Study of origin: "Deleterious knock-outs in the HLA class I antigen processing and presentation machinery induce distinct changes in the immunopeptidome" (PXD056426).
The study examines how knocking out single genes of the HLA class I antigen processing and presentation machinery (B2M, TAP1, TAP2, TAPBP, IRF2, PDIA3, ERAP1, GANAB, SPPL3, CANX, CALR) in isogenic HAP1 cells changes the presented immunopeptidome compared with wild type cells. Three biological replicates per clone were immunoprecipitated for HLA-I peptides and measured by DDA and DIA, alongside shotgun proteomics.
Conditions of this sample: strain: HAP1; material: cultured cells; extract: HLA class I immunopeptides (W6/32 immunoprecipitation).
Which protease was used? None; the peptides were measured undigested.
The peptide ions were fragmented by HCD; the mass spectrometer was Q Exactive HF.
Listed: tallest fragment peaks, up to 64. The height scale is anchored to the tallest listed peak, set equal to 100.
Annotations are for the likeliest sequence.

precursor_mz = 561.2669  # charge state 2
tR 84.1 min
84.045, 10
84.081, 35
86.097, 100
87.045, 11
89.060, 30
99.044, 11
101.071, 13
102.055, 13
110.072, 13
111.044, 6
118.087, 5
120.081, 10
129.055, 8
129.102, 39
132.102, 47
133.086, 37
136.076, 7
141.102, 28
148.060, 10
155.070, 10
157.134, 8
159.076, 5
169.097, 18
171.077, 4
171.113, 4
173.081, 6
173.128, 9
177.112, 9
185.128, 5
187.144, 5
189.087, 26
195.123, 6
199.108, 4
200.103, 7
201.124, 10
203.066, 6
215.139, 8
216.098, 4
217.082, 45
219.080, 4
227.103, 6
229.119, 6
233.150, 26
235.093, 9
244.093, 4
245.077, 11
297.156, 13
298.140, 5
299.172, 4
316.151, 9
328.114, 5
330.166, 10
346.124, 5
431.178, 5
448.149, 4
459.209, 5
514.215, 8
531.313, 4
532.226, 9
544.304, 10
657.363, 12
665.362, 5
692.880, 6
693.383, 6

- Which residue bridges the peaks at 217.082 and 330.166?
  A difference of 113.084 is observed; it matches leucine or isoleucine (L/I), residue mass 113.084.

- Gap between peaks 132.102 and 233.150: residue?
  gap=101.048; residue=threonine (T); residue mass=101.048

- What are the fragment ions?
  86.097 -> imm(L/I) | 132.102 -> y_1 | 217.082 -> b_2 | 233.150 -> y_2 | 189.087 -> a_2 | 102.055 -> imm(E) | 84.045 -> imm(E-H2O) | 330.166 -> b_3 | 532.226 -> b_5 | 316.151 -> int ISD | 215.139 -> y_2-H2O | 514.215 -> b_5-H2O | 298.140 -> int ISD-H2O | 346.124 -> int DET | 431.178 -> int SDID | 459.209 -> y_4-H2O | 328.114 -> int DET-H2O

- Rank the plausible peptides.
    SEISDIDETI	0.99